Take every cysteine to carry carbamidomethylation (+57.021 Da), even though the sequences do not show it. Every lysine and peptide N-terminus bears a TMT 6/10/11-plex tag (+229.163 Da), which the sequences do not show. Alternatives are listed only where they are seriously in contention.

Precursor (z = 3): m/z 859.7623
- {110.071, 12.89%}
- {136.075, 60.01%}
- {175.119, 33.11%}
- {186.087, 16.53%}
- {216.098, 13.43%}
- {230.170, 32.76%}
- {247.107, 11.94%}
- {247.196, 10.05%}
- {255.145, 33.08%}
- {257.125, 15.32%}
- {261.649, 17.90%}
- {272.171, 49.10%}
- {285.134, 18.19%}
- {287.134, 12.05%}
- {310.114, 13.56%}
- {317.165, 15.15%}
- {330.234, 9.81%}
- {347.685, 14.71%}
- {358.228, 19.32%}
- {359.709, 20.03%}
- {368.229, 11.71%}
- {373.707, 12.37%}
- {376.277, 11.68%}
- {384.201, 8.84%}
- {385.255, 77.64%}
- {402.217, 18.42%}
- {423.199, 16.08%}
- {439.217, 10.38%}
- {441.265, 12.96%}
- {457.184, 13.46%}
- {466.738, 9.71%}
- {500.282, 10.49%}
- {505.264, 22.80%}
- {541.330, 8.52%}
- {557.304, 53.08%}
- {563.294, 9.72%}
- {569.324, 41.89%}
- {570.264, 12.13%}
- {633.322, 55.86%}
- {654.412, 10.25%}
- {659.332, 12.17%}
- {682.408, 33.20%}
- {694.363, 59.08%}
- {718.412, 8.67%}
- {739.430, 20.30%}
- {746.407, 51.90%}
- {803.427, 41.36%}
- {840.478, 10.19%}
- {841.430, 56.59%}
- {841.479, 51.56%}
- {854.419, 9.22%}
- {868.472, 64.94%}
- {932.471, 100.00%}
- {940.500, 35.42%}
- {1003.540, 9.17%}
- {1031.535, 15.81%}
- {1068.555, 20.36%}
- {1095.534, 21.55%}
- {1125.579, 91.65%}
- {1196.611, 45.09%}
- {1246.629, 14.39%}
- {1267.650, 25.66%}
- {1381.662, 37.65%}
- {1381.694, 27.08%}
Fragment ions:
m/z 175.119: y1
m/z 272.171: y2
m/z 385.255: y3
m/z 500.282: y4
m/z 557.304: y5
m/z 694.363: y6
m/z 347.685: y6^2
m/z 841.430: y7
m/z 940.500: y8
m/z 1068.555: y9
m/z 1125.579: y10
m/z 563.294: y10^2
m/z 1196.611: y11
m/z 1267.650: y12
m/z 1381.694: y13
m/z 358.228: b1
m/z 505.264: b2
m/z 633.322: b3
m/z 746.407: b4
m/z 803.427: b5
m/z 932.471: b6
m/z 1095.534: b7
m/z 1381.662: b10
m/z 255.145: y2-NH3
m/z 368.229: y3-NH3
m/z 441.265: b2-CH4SO
m/z 569.324: b3-CH4SO
m/z 682.408: b4-CH4SO
m/z 739.430: b5-CH4SO
m/z 868.472: b6-CH4SO
m/z 1031.535: b7-CH4SO
m/z 1246.629: b9-CH4SO
m/z 330.234: a1
m/z 718.412: a4
m/z 186.087: int NA
m/z 216.098: int TN
m/z 257.125: int NAA
m/z 285.134: int FH
m/z 287.134: int TNA
m/z 310.114: int HGD
m/z 384.201: int VFH
m/z 423.199: int HGDI
m/z 457.184: int FHGD
m/z 110.071: imm(H)
m/z 136.075: imm(Y)
m/z 230.170: tag ion
First choice: QM[Oxidation]QIGEYTNAAGQVFHGDIPR - high, 99%
PTMs: oxidation on M2
Theoretical neutral mass: 2576.2645 Da
Precursor mass error: +0.2 ppm
Share of listed intensity explained: 85%
Termini: one end was not made by the enzyme

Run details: The proteins had been digested by trypsin. Mass spectrometer: Orbitrap Fusion Lumos.